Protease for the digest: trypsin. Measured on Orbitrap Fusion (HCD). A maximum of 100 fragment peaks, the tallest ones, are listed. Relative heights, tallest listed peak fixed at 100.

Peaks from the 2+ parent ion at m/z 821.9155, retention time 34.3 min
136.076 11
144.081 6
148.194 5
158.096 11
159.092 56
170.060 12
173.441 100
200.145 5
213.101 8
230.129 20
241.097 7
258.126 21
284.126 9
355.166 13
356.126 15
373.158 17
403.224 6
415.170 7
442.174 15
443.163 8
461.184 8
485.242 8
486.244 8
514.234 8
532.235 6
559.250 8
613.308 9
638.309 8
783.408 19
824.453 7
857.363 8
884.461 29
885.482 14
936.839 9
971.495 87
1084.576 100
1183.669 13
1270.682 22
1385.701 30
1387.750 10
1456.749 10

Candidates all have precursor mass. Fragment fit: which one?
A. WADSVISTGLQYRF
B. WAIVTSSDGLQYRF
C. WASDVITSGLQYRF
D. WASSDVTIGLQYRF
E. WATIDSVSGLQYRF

WADSVISTGLQYRF, labeled A.

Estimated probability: 0.99
Assigned peaks: 136.076: Y immonium, 159.092: W immonium, 230.129: a2, 258.126: b2, 373.158: b3, 442.174: b4-H2O, 485.242: y3, 486.244: y8^2, 559.250: b5, 613.308: y4, 783.408: y6, 884.461: y7, 971.495: y8, 1084.576: y9, 1183.669: y10, 1270.682: y11, 1385.701: y12, 1456.749: y13